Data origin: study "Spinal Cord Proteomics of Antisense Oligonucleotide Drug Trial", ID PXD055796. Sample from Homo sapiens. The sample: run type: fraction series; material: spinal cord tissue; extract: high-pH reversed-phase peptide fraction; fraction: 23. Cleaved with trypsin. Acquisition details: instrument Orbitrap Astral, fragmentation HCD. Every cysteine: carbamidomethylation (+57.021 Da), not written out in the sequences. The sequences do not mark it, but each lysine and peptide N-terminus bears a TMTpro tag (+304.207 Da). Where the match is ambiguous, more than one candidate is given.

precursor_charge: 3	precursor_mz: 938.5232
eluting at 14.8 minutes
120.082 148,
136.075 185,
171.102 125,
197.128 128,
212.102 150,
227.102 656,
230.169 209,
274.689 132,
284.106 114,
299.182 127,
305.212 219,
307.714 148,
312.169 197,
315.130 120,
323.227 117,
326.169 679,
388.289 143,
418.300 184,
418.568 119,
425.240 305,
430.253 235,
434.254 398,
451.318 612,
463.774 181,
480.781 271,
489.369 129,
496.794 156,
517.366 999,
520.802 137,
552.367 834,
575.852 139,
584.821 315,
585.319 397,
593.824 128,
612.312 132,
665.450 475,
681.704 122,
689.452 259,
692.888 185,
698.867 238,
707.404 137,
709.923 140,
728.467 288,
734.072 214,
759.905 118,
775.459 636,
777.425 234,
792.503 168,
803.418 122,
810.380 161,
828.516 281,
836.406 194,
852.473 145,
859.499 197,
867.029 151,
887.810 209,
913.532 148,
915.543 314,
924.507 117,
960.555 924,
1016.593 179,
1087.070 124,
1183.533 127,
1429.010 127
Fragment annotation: {"136.08": "immonium Y", "305.21": "tag ion", "315.13": "internal-GEQ", "326.17": "internal-PEV", "418.30": "b1", "425.24": "internal-PEVV", "451.32": "y1", "489.37": "a2", "517.37": "b2", "552.37": "y2", "665.45": "y3", "728.47": "b4", "828.52": "y4", "859.50": "b5", "915.54": "y5", "960.56": "b6", "1016.59": "y6"}
Suggested sequence: LVPNMTPEVVGEQVTSYLTK (confident)
Modified residues: only the fixed ones | Calculated mass: 2812.5542 Da | Bond coverage: 11 of 19 | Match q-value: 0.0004 | Protein: Cytosolic non-specific dipeptidase (CNDP2, Q96KP4) | Position in protein: 344-363 | Species: Homo sapiens